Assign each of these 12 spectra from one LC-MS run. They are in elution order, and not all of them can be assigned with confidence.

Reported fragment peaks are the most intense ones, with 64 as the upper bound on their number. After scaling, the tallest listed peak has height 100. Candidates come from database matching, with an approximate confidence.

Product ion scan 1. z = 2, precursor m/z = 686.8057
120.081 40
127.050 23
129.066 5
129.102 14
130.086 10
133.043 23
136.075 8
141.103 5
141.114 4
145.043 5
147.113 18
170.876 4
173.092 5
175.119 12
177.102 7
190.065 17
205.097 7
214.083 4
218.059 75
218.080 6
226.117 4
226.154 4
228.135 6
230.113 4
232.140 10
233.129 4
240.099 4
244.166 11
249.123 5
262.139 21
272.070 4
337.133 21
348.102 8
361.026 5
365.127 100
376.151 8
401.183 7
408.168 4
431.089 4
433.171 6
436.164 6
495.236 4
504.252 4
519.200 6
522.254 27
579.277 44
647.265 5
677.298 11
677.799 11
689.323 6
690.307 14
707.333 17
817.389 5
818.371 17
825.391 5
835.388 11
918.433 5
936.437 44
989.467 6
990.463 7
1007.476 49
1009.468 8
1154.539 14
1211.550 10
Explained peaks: 147.113 is y1 | 262.139 is y2 | 522.254 is y4 | 579.277 is y5 | 707.333 is y6 | 835.388 is y7 | 936.437 is y8 | 1007.476 is y9 | 1154.539 is y10 | 1211.550 is y11 | 218.059 is b2 | 365.127 is b3 | 436.164 is b4 | 129.102 is y1-18 | 130.086 is y1-17 | 689.323 is y6-18 | 690.307 is y6-17 | 817.389 is y7-18 | 818.371 is y7-17 | 918.433 is y8-18 | 989.467 is y9-18 | 990.463 is y9-17 | 495.236 is y9-18(2+) | 519.200 is b5-18 | 647.265 is b6-18 | 133.043 is a1 | 190.065 is a2 | 337.133 is a3 | 408.168 is a4 | 677.298 is precursor-18(2+) | 173.092 is int(AT) | 177.102 is int(GF-28) | 205.097 is int(GF) | 230.113 is int(TQ) | 376.151 is int(PYD) | 433.171 is int(GPYD) | 120.081 is immonium F | 136.075 is immonium Y | 677.799 is precursor-18(2+) M+1
Hits:
1) C(+57.02)GFATQQGPYDK with an M+1 precursor, almost certain, 99%
Formula: C59H86N16O20S
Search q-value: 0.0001
Organism: Marchantia polymorpha

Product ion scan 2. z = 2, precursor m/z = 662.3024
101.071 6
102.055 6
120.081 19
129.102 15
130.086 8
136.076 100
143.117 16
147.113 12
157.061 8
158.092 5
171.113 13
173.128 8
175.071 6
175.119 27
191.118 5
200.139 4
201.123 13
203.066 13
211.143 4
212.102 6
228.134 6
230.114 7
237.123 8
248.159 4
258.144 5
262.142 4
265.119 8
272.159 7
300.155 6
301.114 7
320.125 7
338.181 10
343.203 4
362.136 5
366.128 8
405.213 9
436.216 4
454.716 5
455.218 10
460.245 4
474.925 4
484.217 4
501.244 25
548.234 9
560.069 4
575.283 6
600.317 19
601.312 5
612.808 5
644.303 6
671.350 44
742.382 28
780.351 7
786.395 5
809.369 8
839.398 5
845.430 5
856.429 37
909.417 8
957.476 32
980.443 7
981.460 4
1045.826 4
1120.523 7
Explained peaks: 175.119 is y1 | 338.181 is y2 | 501.244 is y3 | 600.317 is y4 | 671.350 is y5 | 742.382 is y6 | 856.429 is y7 | 957.476 is y8 | 203.066 is b2 | 366.128 is b3 | 158.092 is y1-17 | 484.217 is y3-17 | 839.398 is y7-17 | 175.071 is a2 | 143.117 is int(AV-28) | 171.113 is int(AV) | 237.123 is int(YT-28) | 265.119 is int(YT) | 405.213 is int(AAVY) | 136.076 is immonium Y
Hits:
1) SDYTNAAVYYR with an M+1 precursor, highly likely, 90%
Formula: C59H83N15O20
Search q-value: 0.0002
Organism: Marchantia polymorpha

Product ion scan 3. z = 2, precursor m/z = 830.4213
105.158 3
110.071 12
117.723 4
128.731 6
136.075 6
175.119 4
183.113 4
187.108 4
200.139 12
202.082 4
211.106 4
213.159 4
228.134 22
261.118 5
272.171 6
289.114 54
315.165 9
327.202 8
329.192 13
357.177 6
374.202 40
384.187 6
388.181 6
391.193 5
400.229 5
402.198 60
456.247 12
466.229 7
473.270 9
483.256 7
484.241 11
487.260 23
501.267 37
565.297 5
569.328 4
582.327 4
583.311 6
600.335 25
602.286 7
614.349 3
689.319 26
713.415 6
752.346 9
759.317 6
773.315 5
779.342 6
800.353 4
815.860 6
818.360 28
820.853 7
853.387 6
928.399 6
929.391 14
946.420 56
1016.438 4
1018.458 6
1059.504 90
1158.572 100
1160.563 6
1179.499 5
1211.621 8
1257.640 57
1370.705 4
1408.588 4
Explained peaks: 175.119 is y1 | 272.171 is y2 | 329.192 is y3 | 400.229 is y4 | 487.260 is y5 | 602.286 is y6 | 689.319 is y7 | 818.360 is y8 | 946.420 is y9 | 1059.504 is y10 | 1158.572 is y11 | 1257.640 is y12 | 289.114 is b3 | 402.198 is b4 | 501.267 is b5 | 600.335 is b6 | 713.415 is b7 | 800.353 is y8-18 | 929.391 is y9-17 | 384.187 is b4-18 | 483.256 is b5-18 | 484.241 is b5-17 | 582.327 is b6-18 | 583.311 is b6-17 | 261.118 is a3 | 374.202 is a4 | 473.270 is a5 | 200.139 is int(NI-28) | 202.082 is int(SN) | 213.159 is int(IV) | 228.134 is int(NI) | 315.165 is int(SNI) | 327.202 is int(NIV)
Hits:
1) SSNIVVIQESDSAGPR with an M+1 precursor, almost certain, 99%
Formula: C68H115N21O27
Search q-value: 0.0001
Organism: Marchantia polymorpha

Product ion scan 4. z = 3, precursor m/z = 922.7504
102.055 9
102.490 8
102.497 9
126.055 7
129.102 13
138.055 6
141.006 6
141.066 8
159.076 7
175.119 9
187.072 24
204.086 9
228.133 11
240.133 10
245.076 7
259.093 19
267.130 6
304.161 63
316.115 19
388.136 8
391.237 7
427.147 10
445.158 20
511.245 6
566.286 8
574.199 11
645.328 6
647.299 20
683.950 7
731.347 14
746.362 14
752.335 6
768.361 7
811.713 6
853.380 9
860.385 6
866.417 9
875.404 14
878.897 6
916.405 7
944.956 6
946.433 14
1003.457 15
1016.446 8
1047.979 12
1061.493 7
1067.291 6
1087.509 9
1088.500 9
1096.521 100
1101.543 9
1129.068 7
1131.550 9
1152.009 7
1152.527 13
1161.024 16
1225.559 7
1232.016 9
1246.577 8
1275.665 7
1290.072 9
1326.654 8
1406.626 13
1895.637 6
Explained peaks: 175.119 is y1 | 304.161 is y2 | 647.299 is y5 | 746.362 is y6 | 875.404 is y7 | 1003.457 is y8 | 1131.550 is y9 | 566.286 is y9(2+) | 1246.577 is y10 | 866.417 is y14(2+) | 1047.979 is y17(2+) | 1096.521 is y18(2+) | 1161.024 is y19(2+) | 1225.559 is y20(2+) | 1290.072 is y21(2+) | 860.385 is y21(3+) | 187.072 is b2 | 316.115 is b3 | 445.158 is b4 | 574.199 is b5 | 1087.509 is y18-18(2+) | 1152.527 is y19-17(2+) | 427.147 is b4-18 | 159.076 is a2 | 916.405 is precursor-18(3+) | 245.076 is int(DE) | 259.093 is int(EE) | 388.136 is int(EEE) | 102.055 is immonium E
Hits:
1) ADEEEPSFEKEEVDKQEVVEDER with an M+1 precursor, almost certain, 99%
Formula: C115H177N29O50
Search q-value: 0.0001

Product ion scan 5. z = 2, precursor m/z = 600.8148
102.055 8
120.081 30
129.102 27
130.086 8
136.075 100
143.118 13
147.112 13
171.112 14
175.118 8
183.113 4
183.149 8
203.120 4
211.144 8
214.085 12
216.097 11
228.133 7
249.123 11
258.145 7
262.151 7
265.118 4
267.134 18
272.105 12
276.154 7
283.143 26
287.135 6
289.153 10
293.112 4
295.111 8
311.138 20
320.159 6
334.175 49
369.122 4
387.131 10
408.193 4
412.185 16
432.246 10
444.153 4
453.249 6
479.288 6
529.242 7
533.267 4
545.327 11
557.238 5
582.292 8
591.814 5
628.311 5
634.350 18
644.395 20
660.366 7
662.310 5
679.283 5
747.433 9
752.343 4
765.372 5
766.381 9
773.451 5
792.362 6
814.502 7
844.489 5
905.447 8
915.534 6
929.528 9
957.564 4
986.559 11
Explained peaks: 147.112 is y1 | 276.154 is y2 | 432.246 is y4 | 545.327 is y5 | 644.395 is y6 | 814.502 is y8 | 929.528 is y9 | 272.105 is b2 | 387.131 is b3 | 444.153 is b4 | 557.238 is b5 | 129.102 is y1-18 | 130.086 is y1-17 | 258.145 is y2-18 | 369.122 is b3-18 | 529.242 is a5 | 591.814 is precursor-18(2+) | 102.055 is immonium E
Hits:
1) C(+39.99)KDGIVLGVEK, about even, 40%

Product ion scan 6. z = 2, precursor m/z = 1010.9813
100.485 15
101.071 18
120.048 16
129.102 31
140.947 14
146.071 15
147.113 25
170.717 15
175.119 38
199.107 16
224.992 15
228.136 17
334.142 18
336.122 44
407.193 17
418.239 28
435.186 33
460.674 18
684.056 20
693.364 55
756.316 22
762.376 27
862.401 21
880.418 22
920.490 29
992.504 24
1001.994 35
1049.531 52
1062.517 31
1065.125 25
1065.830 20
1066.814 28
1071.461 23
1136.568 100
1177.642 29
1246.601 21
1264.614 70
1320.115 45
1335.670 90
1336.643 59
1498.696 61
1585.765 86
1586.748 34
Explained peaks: 175.119 is y1 | 418.239 is y4 | 693.364 is y6 | 920.490 is y9 | 1049.531 is y10 | 1136.568 is y11 | 1264.614 is y12 | 1335.670 is y13 | 1498.696 is y14 | 1585.765 is y15 | 336.122 is b3 | 435.186 is b4 | 756.316 is b7 | 1246.601 is y12-18 | 407.193 is a4 | 334.142 is int(SM(+15.99)V) | 101.071 is immonium Q
Hits:
1) TSM(+15.99)VSYAQSEGGIFQSGVR with an M+1 precursor, almost certain, 99%
Formula: C85H134N24O31S
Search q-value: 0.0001
Organism: Marchantia polymorpha

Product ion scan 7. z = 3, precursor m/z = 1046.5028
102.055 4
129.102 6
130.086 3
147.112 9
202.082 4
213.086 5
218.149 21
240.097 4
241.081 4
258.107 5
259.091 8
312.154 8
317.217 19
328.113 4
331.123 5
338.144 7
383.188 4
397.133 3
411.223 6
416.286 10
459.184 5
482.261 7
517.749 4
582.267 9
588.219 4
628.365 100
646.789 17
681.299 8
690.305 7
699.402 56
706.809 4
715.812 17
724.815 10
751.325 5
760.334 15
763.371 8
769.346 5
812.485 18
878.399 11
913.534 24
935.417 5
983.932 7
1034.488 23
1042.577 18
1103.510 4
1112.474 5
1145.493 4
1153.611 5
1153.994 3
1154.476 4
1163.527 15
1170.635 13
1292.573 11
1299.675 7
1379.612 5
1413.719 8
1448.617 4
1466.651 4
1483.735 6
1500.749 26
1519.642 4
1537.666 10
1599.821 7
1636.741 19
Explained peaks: 147.112 is y1 | 218.149 is y2 | 317.217 is y3 | 416.286 is y4 | 628.365 is y6 | 699.402 is y7 | 812.485 is y8 | 913.534 is y9 | 1042.577 is y10 | 1170.635 is y11 | 1299.675 is y12 | 1413.719 is y13 | 1500.749 is y14 | 1599.821 is y15 | 338.144 is b3 | 763.371 is b7 | 878.399 is b8 | 935.417 is b9 | 1034.488 is b10 | 517.749 is b10(2+) | 1163.527 is b11 | 582.267 is b11(2+) | 1292.573 is b12 | 646.789 is b12(2+) | 1379.612 is b13 | 690.305 is b13(2+) | 1537.666 is b15 | 769.346 is b15(2+) | 1636.741 is b16 | 983.932 is b19(2+) | 1112.474 is b21(2+) | 129.102 is y1-18 | 130.086 is y1-17 | 1153.611 is y11-17 | 1483.735 is y14-17 | 681.299 is b13-18(2+) | 1448.617 is b14-18 | 724.815 is b14-18(2+) | 760.334 is b15-18(2+) | 1153.994 is b22-18(2+) | 202.082 is int(SN) | 213.086 is int(PD) | 240.097 is int(EQ-18) | 241.081 is int(EE-18) | 258.107 is int(EQ) | 259.091 is int(EE) | 312.154 is int(PDV) | 331.123 is int(SNE) | 411.223 is int(PDVV) | 459.184 is int(SNEQ) | 482.261 is int(PDVVA) | 102.055 is immonium E
Hits:
1) AEHPQTVDGVEESSAVSNEQETLAPDVVAK with an M+1 precursor, almost certain, 99%
Formula: C131H210N36O53
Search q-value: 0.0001

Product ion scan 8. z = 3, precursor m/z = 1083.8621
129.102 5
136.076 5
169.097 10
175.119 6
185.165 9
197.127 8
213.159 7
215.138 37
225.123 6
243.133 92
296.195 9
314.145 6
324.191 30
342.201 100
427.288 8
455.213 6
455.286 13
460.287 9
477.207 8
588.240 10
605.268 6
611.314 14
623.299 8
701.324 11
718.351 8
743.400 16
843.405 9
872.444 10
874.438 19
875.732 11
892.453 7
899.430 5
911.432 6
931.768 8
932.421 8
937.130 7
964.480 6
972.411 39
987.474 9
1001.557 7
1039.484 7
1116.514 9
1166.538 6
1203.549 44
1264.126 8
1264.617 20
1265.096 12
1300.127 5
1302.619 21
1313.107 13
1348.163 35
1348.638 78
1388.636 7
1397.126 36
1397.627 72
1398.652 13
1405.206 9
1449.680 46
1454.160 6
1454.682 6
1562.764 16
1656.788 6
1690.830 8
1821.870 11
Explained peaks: 175.119 is y1 | 460.287 is y4 | 743.400 is y7 | 872.444 is y8 | 987.474 is y9 | 1116.514 is y10 | 1203.549 is y11 | 1302.619 is y12 | 1449.680 is y13 | 1562.764 is y14 | 1690.830 is y15 | 136.076 is immonium Y
Hits:
1) FANLM(+15.99)WFRGAYNAQIFVSEDEPADSVVR with an M+1 precursor, more likely than not, 75%
2) FANLMW(+15.99)FRGAYNAQIFVSEDEPADSVVR with an M+1 precursor, less likely, 10%

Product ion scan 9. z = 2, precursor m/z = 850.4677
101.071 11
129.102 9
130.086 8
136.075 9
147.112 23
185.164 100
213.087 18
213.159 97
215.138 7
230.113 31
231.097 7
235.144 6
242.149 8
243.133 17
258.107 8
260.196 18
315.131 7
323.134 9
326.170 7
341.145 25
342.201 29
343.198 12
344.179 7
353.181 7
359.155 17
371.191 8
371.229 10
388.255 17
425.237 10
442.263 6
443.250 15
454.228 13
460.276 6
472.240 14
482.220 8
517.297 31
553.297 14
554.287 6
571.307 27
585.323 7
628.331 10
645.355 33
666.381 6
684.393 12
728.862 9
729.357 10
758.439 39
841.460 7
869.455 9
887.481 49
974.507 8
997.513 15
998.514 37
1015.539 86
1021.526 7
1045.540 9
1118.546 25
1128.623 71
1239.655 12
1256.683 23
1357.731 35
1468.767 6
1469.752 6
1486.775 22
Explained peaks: 147.112 is y1 | 260.196 is y2 | 388.255 is y3 | 517.297 is y4 | 645.355 is y5 | 758.439 is y6 | 887.481 is y7 | 1015.539 is y8 | 1128.623 is y9 | 1256.683 is y10 | 1357.731 is y11 | 1486.775 is y12 | 213.159 is b2 | 342.201 is b3 | 443.250 is b4 | 571.307 is b5 | 684.393 is b6 | 129.102 is y1-18 | 130.086 is y1-17 | 371.229 is y3-17 | 628.331 is y5-17 | 998.514 is y8-17 | 1239.655 is y10-17 | 1468.767 is y12-18 | 1469.752 is y12-17 | 425.237 is b4-18 | 553.297 is b5-18 | 666.381 is b6-18 | 185.164 is a2 | 213.087 is int(ET-18) | 215.138 is int(LE-28) | 230.113 is int(TQ) | 231.097 is int(ET) | 242.149 is int(QI) | 243.133 is int(LE) | 258.107 is int(QE) | 326.170 is int(LET-18) | 341.145 is int(ETQ-18) | 343.198 is int(TQI) | 344.179 is int(LET) | 353.181 is int(IQE-18) | 359.155 is int(ETQ) | 371.191 is int(IQE) | 472.240 is int(LETQ) | 101.071 is immonium Q
Hits:
1) VLETQIQELQEQLK with an M+1 precursor, almost certain, 99%
Formula: C74H127N19O26
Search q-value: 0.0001
Organism: Marchantia polymorpha

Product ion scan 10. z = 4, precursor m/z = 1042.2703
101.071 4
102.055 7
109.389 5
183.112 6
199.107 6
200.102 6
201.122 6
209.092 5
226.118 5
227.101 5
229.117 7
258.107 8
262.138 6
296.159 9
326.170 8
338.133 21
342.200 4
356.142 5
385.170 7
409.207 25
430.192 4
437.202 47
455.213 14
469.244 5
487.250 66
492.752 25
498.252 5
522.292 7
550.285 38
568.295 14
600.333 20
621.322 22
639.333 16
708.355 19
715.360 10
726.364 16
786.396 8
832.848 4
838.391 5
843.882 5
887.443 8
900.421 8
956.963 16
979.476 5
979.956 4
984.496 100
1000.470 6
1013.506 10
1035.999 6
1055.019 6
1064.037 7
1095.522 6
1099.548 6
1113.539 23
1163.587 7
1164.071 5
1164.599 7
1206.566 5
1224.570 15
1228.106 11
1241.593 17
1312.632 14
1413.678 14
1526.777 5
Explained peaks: 262.138 is y2 | 487.250 is y4 | 600.333 is y5 | 715.360 is y6 | 786.396 is y7 | 887.443 is y8 | 984.496 is y9 | 492.752 is y9(2+) | 1113.539 is y10 | 1241.593 is y11 | 1312.632 is y12 | 1413.678 is y13 | 1526.777 is y14 | 227.101 is b2 | 356.142 is b3 | 455.213 is b4 | 568.295 is b5 | 639.333 is b6 | 726.364 is b7 | 1206.566 is b22(2+) | 469.244 is y4-18 | 1095.522 is y10-18 | 1224.570 is y11-17 | 209.092 is b2-18 | 338.133 is b3-18 | 437.202 is b4-18 | 550.285 is b5-18 | 621.322 is b6-18 | 708.355 is b7-18 | 102.055 is a1 | 199.107 is a2 | 183.112 is int(TV-18) | 200.102 is int(AQ) | 201.122 is int(TV) | 226.118 is int(PQ) | 229.117 is int(EV) | 258.107 is int(EQ) | 296.159 is int(PPT) | 326.170 is int(PEV) | 342.200 is int(EVI) | 385.170 is int(PTAD) | 430.192 is int(TAQE) | 498.252 is int(PTADL) | 101.071 is immonium Q
Hits:
1) EPEVIASPPTPPEQHDEKDTVDILLTAQEPTADLPQDK with an M+2 precursor, almost certain, 99%
Formula: C181H287N45O67
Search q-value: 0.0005
Organism: Marchantia polymorpha

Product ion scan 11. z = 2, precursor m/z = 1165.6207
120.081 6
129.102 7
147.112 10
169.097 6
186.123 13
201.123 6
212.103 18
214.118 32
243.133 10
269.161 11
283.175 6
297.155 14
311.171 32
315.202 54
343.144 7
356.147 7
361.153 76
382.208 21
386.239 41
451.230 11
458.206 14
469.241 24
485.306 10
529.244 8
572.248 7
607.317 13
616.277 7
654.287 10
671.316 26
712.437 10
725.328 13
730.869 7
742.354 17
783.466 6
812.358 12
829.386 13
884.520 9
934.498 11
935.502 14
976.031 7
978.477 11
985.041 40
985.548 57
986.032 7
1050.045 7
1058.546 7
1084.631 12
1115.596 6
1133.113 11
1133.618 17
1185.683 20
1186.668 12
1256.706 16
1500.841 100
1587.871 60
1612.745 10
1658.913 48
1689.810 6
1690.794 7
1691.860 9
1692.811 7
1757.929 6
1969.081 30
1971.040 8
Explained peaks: 147.112 is y1 | 315.202 is y3 | 386.239 is y4 | 485.306 is y5 | 712.437 is y7 | 783.466 is y8 | 884.520 is y9 | 1084.631 is y11 | 1185.683 is y12 | 1256.706 is y13 | 1500.841 is y15 | 1587.871 is y16 | 1658.913 is y17 | 1969.081 is y20 | 985.041 is y20(2+) | 1058.546 is y21(2+) | 214.118 is b2 | 361.153 is b3 | 458.206 is b4 | 572.248 is b5 | 671.316 is b6 | 742.354 is b7 | 829.386 is b8 | 129.102 is y1-18 | 201.123 is y2-17 | 976.031 is y20-18(2+) | 1050.045 is y21-17(2+) | 297.155 is b3-64 | 343.144 is b3-18 | 607.317 is b6-64 | 654.287 is b6-17 | 725.328 is b7-17 | 812.358 is b8-17 | 186.123 is a2 | 1133.113 is precursor-64(2+) | 169.097 is int(AP) | 212.103 is int(PN) | 311.171 is int(PNV) | 382.208 is int(PNVA) | 469.241 is int(PNVAS) | 120.081 is immonium F | 985.548 is y20(2+) M+1 | 1133.618 is precursor-64(2+) M+1
Hits:
1) NVM(+15.99)PNVASPFATVTTANLVAPAK with an M+1 precursor, almost certain, 99%
Formula: C103H169N27O32S
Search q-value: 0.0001

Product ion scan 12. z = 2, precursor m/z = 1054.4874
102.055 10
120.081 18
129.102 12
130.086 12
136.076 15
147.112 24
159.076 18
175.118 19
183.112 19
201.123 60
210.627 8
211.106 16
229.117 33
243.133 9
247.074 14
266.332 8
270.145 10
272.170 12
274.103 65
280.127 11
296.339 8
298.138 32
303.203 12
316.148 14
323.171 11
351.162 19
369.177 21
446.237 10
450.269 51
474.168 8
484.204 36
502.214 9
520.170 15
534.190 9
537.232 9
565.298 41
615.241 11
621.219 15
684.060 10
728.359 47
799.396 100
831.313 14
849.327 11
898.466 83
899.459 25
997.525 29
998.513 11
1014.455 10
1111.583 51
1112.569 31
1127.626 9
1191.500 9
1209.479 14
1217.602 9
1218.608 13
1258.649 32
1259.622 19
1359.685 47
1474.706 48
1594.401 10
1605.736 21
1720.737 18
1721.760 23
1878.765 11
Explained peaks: 147.112 is y1 | 303.203 is y3 | 450.269 is y4 | 565.298 is y5 | 728.359 is y6 | 799.396 is y7 | 898.466 is y8 | 997.525 is y9 | 1111.583 is y10 | 1258.649 is y11 | 1359.685 is y12 | 1474.706 is y13 | 1605.736 is y14 | 229.117 is b2 | 316.148 is b3 | 502.214 is b5 | 849.327 is b8 | 129.102 is y1-18 | 130.086 is y1-17 | 211.106 is b2-18 | 298.138 is b3-18 | 369.177 is b4-18 | 484.204 is b5-18 | 615.241 is b6-18 | 831.313 is b8-18 | 1191.500 is b11-18 | 102.055 is a1 | 201.123 is a2 | 159.076 is int(SA) | 247.074 is int(DM) | 274.103 is int(SAD) | 120.081 is immonium F | 136.076 is immonium Y
Hits:
1) EVSADMDTFNVVAYDFGVK with an M+1 precursor, almost certain, 99%
Formula: C94H139N21O32S
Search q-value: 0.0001
Organism: Marchantia polymorpha

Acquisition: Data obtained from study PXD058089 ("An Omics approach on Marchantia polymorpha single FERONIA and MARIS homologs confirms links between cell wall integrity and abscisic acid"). Organism(s): Marchantia polymorpha. The sample: run type: fraction series; material: thallus with rhizoids; pooled conditions: Tak-1, Tak-2, Mpfer-1, Mpmri-1; extract: strong cation exchange fractionation; fraction: SCX fraction 5. Enzyme used for proteolysis: trypsin. Instrument: Q Exactive Plus; fragmentation: HCD.